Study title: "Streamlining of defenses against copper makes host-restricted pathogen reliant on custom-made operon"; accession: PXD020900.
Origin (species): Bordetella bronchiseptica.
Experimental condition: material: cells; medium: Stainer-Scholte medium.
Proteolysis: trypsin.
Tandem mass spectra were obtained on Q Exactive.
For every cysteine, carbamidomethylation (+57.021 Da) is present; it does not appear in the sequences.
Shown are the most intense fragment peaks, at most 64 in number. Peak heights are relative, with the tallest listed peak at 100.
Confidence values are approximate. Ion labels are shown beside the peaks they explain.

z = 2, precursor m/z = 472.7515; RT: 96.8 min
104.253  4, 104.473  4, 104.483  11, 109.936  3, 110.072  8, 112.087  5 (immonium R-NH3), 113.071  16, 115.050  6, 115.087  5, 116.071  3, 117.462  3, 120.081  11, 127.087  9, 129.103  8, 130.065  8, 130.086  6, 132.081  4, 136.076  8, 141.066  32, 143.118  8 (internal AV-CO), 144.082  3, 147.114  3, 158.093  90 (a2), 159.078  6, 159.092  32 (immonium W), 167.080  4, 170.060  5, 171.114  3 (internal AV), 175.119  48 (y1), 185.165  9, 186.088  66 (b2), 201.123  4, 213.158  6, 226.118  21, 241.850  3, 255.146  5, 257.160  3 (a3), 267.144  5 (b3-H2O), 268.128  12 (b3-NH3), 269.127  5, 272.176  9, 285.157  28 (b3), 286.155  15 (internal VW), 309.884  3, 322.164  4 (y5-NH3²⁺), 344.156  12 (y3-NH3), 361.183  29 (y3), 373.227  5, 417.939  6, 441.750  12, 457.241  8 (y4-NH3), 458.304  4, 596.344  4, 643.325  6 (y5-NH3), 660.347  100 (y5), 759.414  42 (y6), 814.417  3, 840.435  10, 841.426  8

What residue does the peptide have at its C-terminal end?
Arginine [R].

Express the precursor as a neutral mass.
943.488 Da, calculated as (m/z − 1.00728) × 2.

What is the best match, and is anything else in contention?
NAVWLGER (0.98)